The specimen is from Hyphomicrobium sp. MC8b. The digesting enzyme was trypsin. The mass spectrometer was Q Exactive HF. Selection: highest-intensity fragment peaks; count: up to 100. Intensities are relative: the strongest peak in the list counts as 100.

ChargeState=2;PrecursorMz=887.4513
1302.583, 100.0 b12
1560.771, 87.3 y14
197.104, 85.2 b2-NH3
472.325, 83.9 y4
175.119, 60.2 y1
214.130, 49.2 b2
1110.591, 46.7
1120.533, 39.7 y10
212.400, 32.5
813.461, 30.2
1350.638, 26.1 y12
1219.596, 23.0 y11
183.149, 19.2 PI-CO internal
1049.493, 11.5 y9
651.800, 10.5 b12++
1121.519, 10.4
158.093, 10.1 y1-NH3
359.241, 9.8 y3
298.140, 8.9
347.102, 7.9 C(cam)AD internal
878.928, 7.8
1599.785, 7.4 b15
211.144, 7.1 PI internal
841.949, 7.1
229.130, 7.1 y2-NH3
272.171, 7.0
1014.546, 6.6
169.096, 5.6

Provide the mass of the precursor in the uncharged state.
It is 1772.888 Da, since (m/z − 1.00728) × 2 gives that value.

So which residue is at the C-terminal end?
Arginine, R.

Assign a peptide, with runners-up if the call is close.
GRPIMVAAC(cam)C(cam)ADILAR
Probability: 99%

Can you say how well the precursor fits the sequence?
By calculation the m/z is 887.4497, which means an error of +1.8 ppm.